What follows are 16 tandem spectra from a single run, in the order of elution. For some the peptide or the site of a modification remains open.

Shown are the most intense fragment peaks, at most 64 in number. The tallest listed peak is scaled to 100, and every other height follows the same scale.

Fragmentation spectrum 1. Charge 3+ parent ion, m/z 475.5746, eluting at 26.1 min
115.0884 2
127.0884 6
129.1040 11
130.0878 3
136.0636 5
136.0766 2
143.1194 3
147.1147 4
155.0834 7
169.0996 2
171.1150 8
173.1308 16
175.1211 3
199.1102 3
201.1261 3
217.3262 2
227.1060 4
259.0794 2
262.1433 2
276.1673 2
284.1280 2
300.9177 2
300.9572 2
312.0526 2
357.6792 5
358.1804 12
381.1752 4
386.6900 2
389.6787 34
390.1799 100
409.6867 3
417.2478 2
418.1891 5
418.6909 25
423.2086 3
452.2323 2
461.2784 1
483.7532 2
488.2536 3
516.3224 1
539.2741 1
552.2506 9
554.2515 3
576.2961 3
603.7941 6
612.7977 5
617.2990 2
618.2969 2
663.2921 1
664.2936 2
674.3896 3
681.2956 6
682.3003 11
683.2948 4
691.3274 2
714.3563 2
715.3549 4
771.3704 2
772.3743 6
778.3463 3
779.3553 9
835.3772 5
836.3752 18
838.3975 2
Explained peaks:
- 173.1308: a2
- 129.1040: y1-H2O
- 603.7941: y10-H2O^2
- 612.7977: y10^2
- 147.1147: y1
- 201.1261: b2
- 576.2961: y5
- 130.0878: y1-NH3
- 838.3975: y7
- 262.1433: y2
- 483.7532: y8^2
- 691.3274: y6
- 461.2784: y4
- 539.2741: y9-H2O^2
Candidates, best first:
1) TVEEKFDN[+0.9840]AKDK [90%]

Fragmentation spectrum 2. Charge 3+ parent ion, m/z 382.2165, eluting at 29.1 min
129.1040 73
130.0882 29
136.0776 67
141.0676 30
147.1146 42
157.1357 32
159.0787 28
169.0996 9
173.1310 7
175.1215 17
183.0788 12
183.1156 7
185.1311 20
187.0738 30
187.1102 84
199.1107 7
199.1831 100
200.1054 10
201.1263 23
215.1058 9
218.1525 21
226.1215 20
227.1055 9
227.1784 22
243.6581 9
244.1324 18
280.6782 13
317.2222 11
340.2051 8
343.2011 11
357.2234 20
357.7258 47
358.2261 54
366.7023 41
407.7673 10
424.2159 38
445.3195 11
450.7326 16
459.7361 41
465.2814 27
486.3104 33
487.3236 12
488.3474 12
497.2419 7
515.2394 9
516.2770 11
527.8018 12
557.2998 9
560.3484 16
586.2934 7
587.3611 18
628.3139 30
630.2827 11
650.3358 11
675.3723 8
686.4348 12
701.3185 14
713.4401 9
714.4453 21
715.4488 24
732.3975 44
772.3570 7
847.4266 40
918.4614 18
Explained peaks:
- 199.1831: a2
- 129.1040: y1-H2O
- 732.3975: y7
- 147.1146: y1
- 459.7361: y9^2
- 366.7023: y7^2
- 847.4266: y8
- 424.2159: y8^2
- 130.0882: y1-NH3
- 201.1263: y2-NH3
- 227.1784: b2
- 218.1525: y2
- 918.4614: y9
- 450.7326: y9-H2O^2
- 560.3484: y5
- 280.6782: y5^2
- 343.2011: internal DKV
- 445.3195: y4
- 317.2222: y3
- 516.2770: y10^2
- 675.3723: y6
Candidates, best first:
1) LLADGDDKVAK [99%]

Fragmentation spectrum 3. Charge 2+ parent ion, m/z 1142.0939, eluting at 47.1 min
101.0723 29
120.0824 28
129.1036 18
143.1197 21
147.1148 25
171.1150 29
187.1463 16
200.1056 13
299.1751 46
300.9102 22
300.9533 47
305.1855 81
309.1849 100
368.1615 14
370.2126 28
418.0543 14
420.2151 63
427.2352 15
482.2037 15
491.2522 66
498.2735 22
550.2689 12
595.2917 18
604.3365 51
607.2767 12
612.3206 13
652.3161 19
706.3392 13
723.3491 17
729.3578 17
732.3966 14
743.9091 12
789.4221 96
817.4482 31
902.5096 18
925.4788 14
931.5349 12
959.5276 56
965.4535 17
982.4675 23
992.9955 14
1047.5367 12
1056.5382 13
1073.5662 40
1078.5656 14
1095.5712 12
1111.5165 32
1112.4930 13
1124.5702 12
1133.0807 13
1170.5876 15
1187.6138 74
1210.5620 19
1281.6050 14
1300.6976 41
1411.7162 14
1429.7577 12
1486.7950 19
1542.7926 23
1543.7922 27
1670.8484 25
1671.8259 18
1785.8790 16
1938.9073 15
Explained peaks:
- 789.4221: y8
- 305.1855: y3
- 1187.6138: y12
- 491.2522: y5
- 420.2151: y4
- 959.5276: y10
- 604.3365: y6
- 299.1751: b3
- 1300.6976: y13
- 1073.5662: y11
- 171.1150: b2
- 101.0723: imm(Q)
- 370.2126: b4
- 1543.7922: y15 isotope
- 1670.8484: y17
- 147.1148: y1
- 1542.7926: y15
- 498.2735: b6
- 143.1197: a2
- 652.3161: b8-NH3
- 595.2917: b7-NH3
- 129.1036: y1-H2O
- 902.5096: y9
- 723.3491: b9-NH3
- 965.4535: b11-NH3
- 1170.5876: y12-NH3
- 427.2352: b5
- 732.3966: y7
- 200.1056: internal QA
- 1056.5382: y22^2
- 612.3206: b7
- 1133.0807: precursor-NH3^2
- 1047.5367: y22-H2O^2
- 1095.5712: b12
Candidates, best first:
1) GLQAGANGANQLNNGLGQLADGTK selected as M+1 [99%]

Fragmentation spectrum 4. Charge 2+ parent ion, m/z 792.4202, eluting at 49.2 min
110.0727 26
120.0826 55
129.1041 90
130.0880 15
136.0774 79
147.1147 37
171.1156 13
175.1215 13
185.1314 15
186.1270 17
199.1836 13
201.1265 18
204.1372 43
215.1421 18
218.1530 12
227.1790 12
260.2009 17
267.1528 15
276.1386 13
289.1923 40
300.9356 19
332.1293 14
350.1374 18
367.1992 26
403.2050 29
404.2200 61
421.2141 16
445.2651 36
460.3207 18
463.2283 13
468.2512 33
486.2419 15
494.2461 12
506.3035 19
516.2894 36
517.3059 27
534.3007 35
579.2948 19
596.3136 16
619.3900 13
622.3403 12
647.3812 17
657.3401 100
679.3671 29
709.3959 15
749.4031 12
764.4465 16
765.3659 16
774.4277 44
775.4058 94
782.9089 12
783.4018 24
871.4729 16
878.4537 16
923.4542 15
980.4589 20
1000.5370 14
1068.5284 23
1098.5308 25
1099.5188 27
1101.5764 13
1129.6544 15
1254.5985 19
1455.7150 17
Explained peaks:
- 129.1041: y1-H2O
- 136.0774: imm(Y)
- 204.1372: y2
- 147.1147: y1
- 468.2512: y4
- 367.1992: y3
- 783.4018: precursor-NH3^2
- 1068.5284: y9
- 1254.5985: y10
- 186.1270: y2-H2O
- 596.3136: y5
- 130.0880: y1-NH3
- 709.3959: y6
- 782.9089: precursor-H2O^2
Candidates, best first:
1) KSLWNNMLQTYGK selected as M+1 [99%]

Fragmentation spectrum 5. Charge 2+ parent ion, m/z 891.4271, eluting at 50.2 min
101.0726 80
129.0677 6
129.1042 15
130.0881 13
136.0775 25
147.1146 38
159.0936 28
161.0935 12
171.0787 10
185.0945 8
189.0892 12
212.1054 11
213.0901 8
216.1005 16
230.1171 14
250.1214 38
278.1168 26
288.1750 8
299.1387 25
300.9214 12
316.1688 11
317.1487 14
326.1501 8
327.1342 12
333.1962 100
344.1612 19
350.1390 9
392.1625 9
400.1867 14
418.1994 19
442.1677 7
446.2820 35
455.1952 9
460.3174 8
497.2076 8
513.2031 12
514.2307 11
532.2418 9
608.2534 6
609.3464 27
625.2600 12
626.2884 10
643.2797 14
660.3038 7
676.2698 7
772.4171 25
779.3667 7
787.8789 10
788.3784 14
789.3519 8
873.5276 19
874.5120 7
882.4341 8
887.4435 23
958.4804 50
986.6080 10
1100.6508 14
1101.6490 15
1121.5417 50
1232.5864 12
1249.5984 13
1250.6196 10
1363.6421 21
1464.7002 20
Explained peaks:
- 333.1962: y2
- 101.0726: imm(Q)
- 1121.5417: y8
- 958.4804: y7
- 147.1146: y1
- 446.2820: y3
- 159.0936: imm(W)
- 609.3464: y4
- 136.0775: imm(Y)
- 299.1387: b3-H2O
- 772.4171: y5
- 887.4435: y6
- 1363.6421: y10
- 1464.7002: y11
- 418.1994: b4
- 344.1612: internal QTN
- 216.1005: internal SQ
- 129.1042: y1-H2O
- 317.1487: b3
- 643.2797: b6-NH3
- 400.1867: b4-H2O
- 230.1171: internal QT
- 788.3784: y12-NH3^2
- 130.0881: y1-NH3
- 1249.5984: y9
- 161.0935: a2
- 1232.5864: y9-NH3
- 189.0892: b2
- 513.2031: internal YADY
- 212.1054: internal QT-H2O
- 316.1688: y2-NH3
- 514.2307: b5-H2O
- 171.0787: b2-H2O
- 787.8789: y12-H2O^2
- 532.2418: b5
- 350.1390: internal YAD
- 326.1501: internal QTN-H2O
- 660.3038: b6
- 442.1677: internal DYY
Candidates, best first:
1) TSQTNQYADYYIWK selected as M+1 [99%]

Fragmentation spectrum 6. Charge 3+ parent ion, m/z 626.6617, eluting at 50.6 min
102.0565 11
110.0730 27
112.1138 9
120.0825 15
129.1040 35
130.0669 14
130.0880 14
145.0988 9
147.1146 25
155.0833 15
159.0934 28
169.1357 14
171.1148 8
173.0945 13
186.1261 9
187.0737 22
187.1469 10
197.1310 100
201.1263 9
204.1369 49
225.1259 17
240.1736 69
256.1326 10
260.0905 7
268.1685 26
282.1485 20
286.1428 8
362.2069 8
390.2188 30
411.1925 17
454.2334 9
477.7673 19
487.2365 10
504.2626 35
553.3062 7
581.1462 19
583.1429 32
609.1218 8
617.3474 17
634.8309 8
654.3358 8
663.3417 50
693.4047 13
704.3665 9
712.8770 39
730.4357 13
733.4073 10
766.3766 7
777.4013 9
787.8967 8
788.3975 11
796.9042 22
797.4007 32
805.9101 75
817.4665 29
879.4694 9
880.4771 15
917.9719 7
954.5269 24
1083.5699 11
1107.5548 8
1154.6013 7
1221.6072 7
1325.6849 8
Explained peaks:
- 663.3417: y12^2
- 204.1369: y2
- 712.8770: y13^2
- 129.1040: y1-H2O
- 504.2626: y4
- 797.4007: y15^2 isotope
- 390.2188: y3
- 817.4665: y7
- 159.0934: imm(W)
- 110.0730: imm(H)
- 268.1685: b3-H2O
- 147.1146: y1
- 954.5269: y8
- 796.9042: y15^2
- 282.1485: internal IGE[-18.0106]
- 477.7673: y8^2
- 617.3474: y5
- 155.0833: b2-H2O
- 130.0880: y1-NH3
- 173.0945: b2
- 730.4357: y6
- 102.0565: imm(E)
- 788.3975: y15-NH3^2
- 1083.5699: y9
- 487.2365: y4-NH3
- 145.0988: a2
- 777.4013: b9-H2O
- 186.1261: y2-H2O
- 704.3665: y13-NH3^2
- 454.2334: b5
- 201.1263: internal SL
- 171.1148: internal IG
- 654.3358: y12-H2O^2
- 1325.6849: y12
- 634.8309: y11^2
- 787.8967: y15-H2O^2
- 1154.6013: y10
- 553.3062: b6
Candidates, best first:
1) ATIGE[-18.0106]VGNAEHSLINWGK [40%]
2) AT[-18.0106]IGEVGNAEHSLINWGK [30%]

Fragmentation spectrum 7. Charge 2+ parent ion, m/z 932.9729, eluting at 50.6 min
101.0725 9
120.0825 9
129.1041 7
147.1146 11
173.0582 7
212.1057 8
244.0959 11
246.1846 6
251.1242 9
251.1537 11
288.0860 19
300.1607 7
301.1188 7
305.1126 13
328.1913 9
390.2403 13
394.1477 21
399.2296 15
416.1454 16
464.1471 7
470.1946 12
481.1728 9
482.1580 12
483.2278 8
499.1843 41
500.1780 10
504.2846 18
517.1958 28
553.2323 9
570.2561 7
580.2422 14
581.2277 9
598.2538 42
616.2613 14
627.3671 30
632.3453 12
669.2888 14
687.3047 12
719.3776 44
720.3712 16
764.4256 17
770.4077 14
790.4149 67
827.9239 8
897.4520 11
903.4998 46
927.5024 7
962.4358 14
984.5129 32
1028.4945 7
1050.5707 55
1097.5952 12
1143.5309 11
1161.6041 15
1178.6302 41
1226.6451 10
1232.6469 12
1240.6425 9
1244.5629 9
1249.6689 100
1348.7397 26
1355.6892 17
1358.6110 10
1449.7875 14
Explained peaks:
- 1249.6689: y12
- 790.4149: y8
- 1050.5707: y10
- 903.4998: y9
- 719.3776: y7
- 598.2538: b6-H2O
- 1178.6302: y11
- 499.1843: b5-H2O
- 517.1958: b5
- 1348.7397: y13
- 288.0860: b3
- 504.2846: y5
- 416.1454: b4
- 1161.6041: y11-NH3
- 616.2613: b6
- 1449.7875: y14
- 962.4358: b9
- 669.2888: b7-H2O
- 390.2403: y4
- 687.3047: b7
- 1232.6469: y12-NH3
- 632.3453: y6
- 147.1146: y1
- 244.0959: internal DQ
- 120.0825: imm(F)
- 101.0725: imm(Q)
- 173.0582: b2
- 301.1188: internal GDQ
- 129.1041: y1-H2O
- 246.1846: y2
Candidates, best first:
1) N[+0.9840]GDQTVAQFIASQNGSVK [99%]

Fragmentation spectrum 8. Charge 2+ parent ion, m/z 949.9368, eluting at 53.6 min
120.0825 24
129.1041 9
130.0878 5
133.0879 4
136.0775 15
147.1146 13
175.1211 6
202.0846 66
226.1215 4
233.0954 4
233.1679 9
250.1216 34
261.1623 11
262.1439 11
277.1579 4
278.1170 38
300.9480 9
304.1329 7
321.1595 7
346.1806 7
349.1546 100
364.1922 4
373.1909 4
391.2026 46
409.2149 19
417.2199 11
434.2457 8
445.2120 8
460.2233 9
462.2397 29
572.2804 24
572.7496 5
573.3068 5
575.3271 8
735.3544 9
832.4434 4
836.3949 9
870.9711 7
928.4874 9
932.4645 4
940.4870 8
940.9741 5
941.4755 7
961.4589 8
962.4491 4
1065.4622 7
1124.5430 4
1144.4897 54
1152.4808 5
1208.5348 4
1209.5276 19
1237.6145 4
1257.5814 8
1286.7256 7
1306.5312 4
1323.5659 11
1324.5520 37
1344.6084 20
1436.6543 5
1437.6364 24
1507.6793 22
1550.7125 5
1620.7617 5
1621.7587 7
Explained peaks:
- 349.1546: b3
- 202.0846: b2
- 391.2026: y3-H2O
- 1324.5520: y11
- 462.2397: b4
- 1437.6364: y12
- 120.0825: imm(F)
- 572.2804: y4
- 1209.5276: y10
- 409.2149: y3
- 136.0775: imm(Y)
- 147.1146: y1
- 261.1623: internal FL
- 262.1439: y2
- 836.3949: y6
- 129.1041: y1-H2O
- 233.1679: internal FL-CO
- 735.3544: y5
- 445.2120: b4-NH3
- 434.2457: a4
- 575.3271: b5
- 321.1595: a3
- 1065.4622: y8
- 130.0878: y1-NH3
- 1550.7125: y13
- 1306.5312: y11-H2O
Candidates, best first:
1) SNFLIDGSNN[+0.9840]TYYFDK [60%]
2) SNFLIDGSN[+0.9840]NTYYFDK [40%]

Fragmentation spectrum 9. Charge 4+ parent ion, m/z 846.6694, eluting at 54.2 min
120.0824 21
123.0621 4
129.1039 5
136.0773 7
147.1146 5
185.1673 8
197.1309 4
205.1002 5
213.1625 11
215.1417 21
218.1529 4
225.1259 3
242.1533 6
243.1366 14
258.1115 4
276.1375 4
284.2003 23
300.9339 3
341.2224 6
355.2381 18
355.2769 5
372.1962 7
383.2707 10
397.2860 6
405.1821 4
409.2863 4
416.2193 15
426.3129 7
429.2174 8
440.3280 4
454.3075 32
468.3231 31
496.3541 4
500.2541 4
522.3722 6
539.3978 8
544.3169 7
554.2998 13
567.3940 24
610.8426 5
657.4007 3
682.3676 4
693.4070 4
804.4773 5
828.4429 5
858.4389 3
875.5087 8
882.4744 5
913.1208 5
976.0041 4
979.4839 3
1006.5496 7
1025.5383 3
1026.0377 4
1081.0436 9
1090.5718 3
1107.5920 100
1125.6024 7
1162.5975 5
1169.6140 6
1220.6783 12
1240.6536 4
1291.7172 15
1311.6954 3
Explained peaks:
- 120.0824: imm(F)
- 215.1417: a2
- 416.2193: y4
- 243.1366: b2
- 1081.0436: y21^2
- 875.5087: y8
- 429.2174: b4-H2O
- 136.0773: imm(Y)
- 372.1962: b3-H2O
- 544.3169: y5
- 1006.5496: y9
- 1169.6140: y10
- 129.1039: y1-H2O
- 804.4773: y7
- 147.1146: y1
- 1240.6536: y11
- 500.2541: b5-H2O
- 123.0621: y2-NH3^2
- 258.1115: internal GAE
- 276.1375: internal FGA
- 405.1821: internal FGAE
- 225.1259: b2-H2O
- 979.4839: y28^3
- 657.4007: y6
- 1311.6954: y12
- 858.4389: y25^3
Candidates, best first:
1) ELFGAEYANVQPHSGSQANAAAYMAFLKPGDK selected as M+1 [65%]
2) ELFGAEYAN[+0.9840]VQPHSGSQANAAAYMAFLKPGDK [20%]

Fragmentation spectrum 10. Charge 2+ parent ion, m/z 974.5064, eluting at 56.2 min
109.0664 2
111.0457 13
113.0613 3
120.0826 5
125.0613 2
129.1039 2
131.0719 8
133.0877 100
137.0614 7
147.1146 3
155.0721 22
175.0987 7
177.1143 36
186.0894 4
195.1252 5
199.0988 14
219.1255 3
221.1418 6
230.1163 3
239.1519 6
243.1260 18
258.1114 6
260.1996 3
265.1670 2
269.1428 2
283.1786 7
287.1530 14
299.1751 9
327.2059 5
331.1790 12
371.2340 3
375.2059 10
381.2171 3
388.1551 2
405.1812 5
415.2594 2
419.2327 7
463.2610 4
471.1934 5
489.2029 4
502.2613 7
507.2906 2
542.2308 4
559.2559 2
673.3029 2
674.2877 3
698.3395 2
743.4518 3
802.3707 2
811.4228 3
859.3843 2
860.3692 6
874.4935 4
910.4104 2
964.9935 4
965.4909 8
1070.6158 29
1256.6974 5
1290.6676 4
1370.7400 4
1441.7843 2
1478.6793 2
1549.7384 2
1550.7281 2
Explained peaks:
- 1070.6158: y9
- 965.4909: precursor-NH3^2
- 258.1114: b2
- 860.3692: b7-NH3
- 1256.6974: y10
- 120.0826: imm(F)
- 405.1812: b3
- 1370.7400: y11
- 964.9935: precursor-H2O^2
- 874.4935: y7
- 489.2029: b4-NH3
- 147.1146: y1
- 260.1996: y2
- 743.4518: y6
- 230.1163: a2
- 674.2877: b6-NH3
- 673.3029: b6-H2O
- 859.3843: b7-H2O
- 698.3395: internal PVMNQQ
- 1441.7843: y12
- 129.1039: y1-H2O
- 559.2559: b5-H2O
- 388.1551: b3-NH3
Candidates, best first:
1) QEFTANWPVMNQQIIK selected as M+1 [99%]

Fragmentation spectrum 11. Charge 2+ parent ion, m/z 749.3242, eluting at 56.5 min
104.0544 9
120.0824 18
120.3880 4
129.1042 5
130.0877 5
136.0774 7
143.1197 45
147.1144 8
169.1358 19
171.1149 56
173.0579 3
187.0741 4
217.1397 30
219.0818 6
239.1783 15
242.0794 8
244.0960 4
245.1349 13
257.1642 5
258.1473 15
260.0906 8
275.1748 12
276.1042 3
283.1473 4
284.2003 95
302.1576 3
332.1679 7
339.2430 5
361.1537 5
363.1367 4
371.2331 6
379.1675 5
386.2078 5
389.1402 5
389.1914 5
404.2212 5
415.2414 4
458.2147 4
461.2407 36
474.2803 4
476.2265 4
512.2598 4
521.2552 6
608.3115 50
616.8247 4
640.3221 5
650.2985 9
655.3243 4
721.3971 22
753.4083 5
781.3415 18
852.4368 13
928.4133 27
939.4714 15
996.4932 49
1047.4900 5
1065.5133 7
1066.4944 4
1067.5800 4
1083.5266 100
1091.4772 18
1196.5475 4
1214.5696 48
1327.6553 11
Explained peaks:
- 928.4133: y7
- 1091.4772: y8
- 781.3415: y6
- 120.0824: imm(F)
- 104.0544: imm(M)
- 650.2985: y5
- 242.0794: b3-H2O
- 260.0906: b3
- 136.0774: imm(Y)
- 521.2552: y4
- 173.0579: b2
Candidates, best first:
1) N[+0.9840]GSFYFMEMNTR [85%]

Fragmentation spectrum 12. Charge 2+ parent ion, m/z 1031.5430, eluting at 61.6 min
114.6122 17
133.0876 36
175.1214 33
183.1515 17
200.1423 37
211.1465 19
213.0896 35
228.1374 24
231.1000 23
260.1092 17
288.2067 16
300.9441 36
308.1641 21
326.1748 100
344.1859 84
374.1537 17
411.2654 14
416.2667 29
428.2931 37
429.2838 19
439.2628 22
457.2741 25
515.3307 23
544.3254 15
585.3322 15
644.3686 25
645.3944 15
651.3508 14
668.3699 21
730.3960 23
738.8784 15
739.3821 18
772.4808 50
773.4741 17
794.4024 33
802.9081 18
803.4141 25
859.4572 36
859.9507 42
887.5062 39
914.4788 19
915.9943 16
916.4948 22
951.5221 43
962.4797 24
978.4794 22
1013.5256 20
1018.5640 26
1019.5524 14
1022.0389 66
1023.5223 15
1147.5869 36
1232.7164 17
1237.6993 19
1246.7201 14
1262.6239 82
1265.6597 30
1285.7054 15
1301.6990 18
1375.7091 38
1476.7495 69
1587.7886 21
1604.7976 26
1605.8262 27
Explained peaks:
- 326.1748: b3-H2O
- 344.1859: b3
- 1262.6239: y10
- 1476.7495: y12
- 1022.0389: precursor-H2O^2
- 772.4808: y6
- 887.5062: y7
- 1375.7091: y11
- 200.1423: internal VQ-CO
- 859.4572: y14^2
- 1147.5869: y9
- 213.0896: b2-H2O
- 794.4024: y13-NH3^2
- 175.1214: y1
- 416.2667: y3
- 1018.5640: y8
- 1604.7976: y13
- 457.2741: b4
- 644.3686: y5
- 803.4141: y13^2 isotope
- 228.1374: internal VQ
- 515.3307: y4
- 231.1000: b2
- 916.4948: y15^2 isotope
- 439.2628: b4-H2O
- 1587.7886: y13-NH3
- 668.3699: b6-H2O
- 914.4788: b8
- 802.9081: y13^2
- 739.3821: y12^2 isotope
- 915.9943: y15^2
- 288.2067: y2
- 585.3322: b5
- 738.8784: y12^2
Candidates, best first:
1) ETLLQTIDEMDKEVQIR selected as M+1 [99%]

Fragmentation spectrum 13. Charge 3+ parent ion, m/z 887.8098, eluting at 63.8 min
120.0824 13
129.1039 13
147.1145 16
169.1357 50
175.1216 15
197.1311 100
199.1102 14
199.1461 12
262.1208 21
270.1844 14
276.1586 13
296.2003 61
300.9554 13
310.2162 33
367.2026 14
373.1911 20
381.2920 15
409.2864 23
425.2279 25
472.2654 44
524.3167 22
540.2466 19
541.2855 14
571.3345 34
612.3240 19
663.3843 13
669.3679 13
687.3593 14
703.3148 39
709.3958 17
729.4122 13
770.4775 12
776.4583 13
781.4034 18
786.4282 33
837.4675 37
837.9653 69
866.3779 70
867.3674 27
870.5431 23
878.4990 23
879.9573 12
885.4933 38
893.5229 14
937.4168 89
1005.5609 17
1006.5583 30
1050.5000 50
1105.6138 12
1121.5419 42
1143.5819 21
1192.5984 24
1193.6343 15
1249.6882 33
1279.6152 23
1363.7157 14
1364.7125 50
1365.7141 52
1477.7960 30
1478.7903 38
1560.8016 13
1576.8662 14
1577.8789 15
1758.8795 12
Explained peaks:
- 937.4168: y7
- 866.3779: y6
- 1050.5000: y8
- 472.2654: b5
- 1121.5419: y9
- 703.3148: y5
- 885.4933: b10
- 571.3345: b6
- 1249.6882: b14-H2O
- 786.4282: b9
- 1279.6152: y11
- 540.2466: y4
- 175.1216: y1
- 270.1844: b3
- 729.4122: b8
- 1560.8016: y14
- 199.1461: b2
Candidates, best first:
1) VVAMAVSAGVP[+15.9949]TPALSAAIAYYDSYR selected as M+2 [70%]
2) VVAMAVSAGVPTP[+15.9949]ALSAAIAYYDSYR selected as M+2 [20%]

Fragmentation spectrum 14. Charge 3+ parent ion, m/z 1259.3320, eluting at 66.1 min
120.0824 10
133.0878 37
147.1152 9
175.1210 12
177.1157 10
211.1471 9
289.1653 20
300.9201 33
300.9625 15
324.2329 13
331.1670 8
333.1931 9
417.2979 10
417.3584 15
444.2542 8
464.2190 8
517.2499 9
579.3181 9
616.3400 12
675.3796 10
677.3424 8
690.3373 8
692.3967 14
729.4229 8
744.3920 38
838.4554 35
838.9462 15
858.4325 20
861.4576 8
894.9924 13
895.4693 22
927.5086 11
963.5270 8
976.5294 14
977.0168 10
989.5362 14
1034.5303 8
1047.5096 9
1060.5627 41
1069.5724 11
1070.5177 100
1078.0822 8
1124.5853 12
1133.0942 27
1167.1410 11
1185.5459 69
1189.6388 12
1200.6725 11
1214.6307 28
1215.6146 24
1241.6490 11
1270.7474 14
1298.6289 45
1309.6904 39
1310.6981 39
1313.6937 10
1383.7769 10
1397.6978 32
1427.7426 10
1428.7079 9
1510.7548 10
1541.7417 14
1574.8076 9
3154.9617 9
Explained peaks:
- 1070.5177: y9
- 1185.5459: y10
- 1298.6289: y11
- 1060.5627: b13
- 1309.6904: y22^2
- 744.3920: y6
- 838.4554: b18^2
- 1397.6978: y12
- 1133.0942: b23^2
- 289.1653: y2
- 858.4325: y7
- 989.5362: b12
- 692.3967: b16^2
- 976.5294: b20^2
- 894.9924: b19^2
- 324.2329: internal PIL
- 1189.6388: b24^2
- 1124.5853: b23-NH3^2
- 616.3400: internal PILYE
- 175.1210: y1
- 1383.7769: b16
- 211.1471: internal PI
- 579.3181: b14^2
- 729.4229: internal PILYEL
- 677.3424: b8
- 690.3373: y12-H2O^2
- 861.4576: b10
Candidates, best first:
1) AGSGHPGIALGAAPILYELYANQLVIDPDNPNMINR selected as M+1 [90%]

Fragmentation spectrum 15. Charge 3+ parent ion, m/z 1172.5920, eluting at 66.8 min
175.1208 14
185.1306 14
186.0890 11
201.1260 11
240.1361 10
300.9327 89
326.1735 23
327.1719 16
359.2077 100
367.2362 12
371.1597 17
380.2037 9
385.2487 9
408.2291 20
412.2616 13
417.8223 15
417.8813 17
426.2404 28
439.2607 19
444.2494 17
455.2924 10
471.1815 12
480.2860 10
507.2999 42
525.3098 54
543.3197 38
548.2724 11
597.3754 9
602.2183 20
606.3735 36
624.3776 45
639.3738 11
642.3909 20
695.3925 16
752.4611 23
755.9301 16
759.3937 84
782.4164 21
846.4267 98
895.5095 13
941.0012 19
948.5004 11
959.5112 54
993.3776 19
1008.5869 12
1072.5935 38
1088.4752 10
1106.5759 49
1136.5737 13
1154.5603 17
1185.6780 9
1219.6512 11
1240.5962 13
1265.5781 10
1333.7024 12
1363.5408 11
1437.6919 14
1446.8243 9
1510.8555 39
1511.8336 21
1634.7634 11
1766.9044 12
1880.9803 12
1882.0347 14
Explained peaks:
- 359.2077: y3
- 846.4267: y8
- 759.3937: y7
- 525.3098: b6-H2O
- 959.5112: y9
- 624.3776: b7-H2O
- 1510.8555: y14
- 1072.5935: y10
- 543.3197: b6
- 426.2404: b5-H2O
- 326.1735: internal VPE
- 642.3909: b7
- 602.2183: internal PEEDM
- 439.2607: internal PIDI
- 941.0012: y18^2
- 371.1597: internal PDGT
- 444.2494: b5
- 755.9301: y14^2
- 695.3925: y7-CH4SO
- 327.1719: b4-H2O
- 175.1208: y1
- 1136.5737: y21^2
- 895.5095: y9-CH4SO
- 1880.9803: y18
- 1766.9044: y17-NH3
- 201.1260: internal TV
- 1634.7634: b15
- 240.1361: b3-H2O
- 455.2924: internal IDIL
- 385.2487: internal VSVV
- 1185.6780: y11
- 380.2037: y7^2
Candidates, best first:
1) GTVSVVVPEEDMPYMPDGTPIDILLSPM[+15.9949]GVPSR selected as M+1 [90%]

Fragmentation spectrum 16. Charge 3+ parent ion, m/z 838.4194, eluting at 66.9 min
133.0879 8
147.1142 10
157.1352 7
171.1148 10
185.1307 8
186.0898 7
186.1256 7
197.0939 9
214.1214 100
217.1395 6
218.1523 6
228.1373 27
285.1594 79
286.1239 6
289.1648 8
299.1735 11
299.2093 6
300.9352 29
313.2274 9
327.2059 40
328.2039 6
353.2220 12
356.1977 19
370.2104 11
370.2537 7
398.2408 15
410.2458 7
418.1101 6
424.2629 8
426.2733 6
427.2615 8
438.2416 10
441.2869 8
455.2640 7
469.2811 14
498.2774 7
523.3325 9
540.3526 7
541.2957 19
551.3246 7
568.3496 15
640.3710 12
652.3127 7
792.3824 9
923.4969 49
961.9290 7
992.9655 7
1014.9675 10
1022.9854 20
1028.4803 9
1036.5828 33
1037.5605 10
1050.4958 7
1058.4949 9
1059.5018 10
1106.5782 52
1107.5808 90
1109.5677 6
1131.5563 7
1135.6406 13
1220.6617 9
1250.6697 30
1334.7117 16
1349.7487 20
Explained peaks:
- 214.1214: b2
- 285.1594: b3
- 1022.9854: y19^2
- 398.2408: b4
- 469.2811: b5
- 353.2220: internal AIAP
- 299.1735: internal NAI
- 370.2104: internal NAIA
- 147.1142: y1
- 792.3824: y7
- 1058.4949: y20^2
- 197.0939: b2-NH3
- 441.2869: a5
- 498.2774: internal PGMIV
- 186.1256: a2
- 218.1523: y2
- 286.1239: internal PGM
Candidates, best first:
1) VNAIAPGMIVSDMTSVLSEETQAK, carrying a sodium ion in place of a proton (+21.982 Da) at an undetermined site [40%]

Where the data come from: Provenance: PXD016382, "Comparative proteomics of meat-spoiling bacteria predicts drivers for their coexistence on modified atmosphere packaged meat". Protease: trypsin. Spectra were acquired by HCD fragmentation; the instrument was Q Exactive HF-X.